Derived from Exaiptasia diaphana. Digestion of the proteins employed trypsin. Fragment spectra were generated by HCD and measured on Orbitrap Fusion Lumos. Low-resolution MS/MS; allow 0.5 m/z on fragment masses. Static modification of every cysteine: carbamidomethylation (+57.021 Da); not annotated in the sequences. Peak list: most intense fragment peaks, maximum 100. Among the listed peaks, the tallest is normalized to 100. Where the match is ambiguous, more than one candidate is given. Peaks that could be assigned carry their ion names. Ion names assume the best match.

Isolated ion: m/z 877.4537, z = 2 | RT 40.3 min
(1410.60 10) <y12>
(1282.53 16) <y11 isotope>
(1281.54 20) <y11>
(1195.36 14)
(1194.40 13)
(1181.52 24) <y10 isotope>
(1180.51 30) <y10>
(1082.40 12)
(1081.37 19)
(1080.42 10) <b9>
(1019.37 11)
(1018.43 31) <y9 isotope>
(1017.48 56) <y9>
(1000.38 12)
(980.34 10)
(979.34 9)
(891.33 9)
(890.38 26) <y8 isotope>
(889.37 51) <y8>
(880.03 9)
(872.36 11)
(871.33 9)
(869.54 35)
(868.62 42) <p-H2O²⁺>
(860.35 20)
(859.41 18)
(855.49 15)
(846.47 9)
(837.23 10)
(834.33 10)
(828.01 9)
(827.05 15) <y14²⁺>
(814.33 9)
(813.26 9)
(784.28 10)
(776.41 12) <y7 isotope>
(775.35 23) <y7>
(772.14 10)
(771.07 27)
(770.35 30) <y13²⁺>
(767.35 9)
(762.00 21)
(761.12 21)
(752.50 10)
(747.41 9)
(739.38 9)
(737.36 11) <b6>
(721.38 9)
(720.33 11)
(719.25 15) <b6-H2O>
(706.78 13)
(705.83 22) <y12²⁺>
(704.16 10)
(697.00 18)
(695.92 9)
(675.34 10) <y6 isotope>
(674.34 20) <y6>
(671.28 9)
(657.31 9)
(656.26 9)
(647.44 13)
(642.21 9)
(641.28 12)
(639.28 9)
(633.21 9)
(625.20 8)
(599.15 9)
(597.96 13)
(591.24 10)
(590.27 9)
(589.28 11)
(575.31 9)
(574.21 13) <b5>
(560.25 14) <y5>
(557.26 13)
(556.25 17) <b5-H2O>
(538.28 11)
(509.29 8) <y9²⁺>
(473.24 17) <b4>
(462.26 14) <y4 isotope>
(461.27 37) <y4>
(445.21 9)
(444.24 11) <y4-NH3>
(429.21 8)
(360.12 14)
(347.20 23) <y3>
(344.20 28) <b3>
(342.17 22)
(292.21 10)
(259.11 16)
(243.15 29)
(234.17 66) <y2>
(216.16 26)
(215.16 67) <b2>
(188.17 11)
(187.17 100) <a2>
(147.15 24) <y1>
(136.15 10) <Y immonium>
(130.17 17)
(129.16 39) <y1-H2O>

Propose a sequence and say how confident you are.
  TLEETYKNTNVNLSK, probability 99%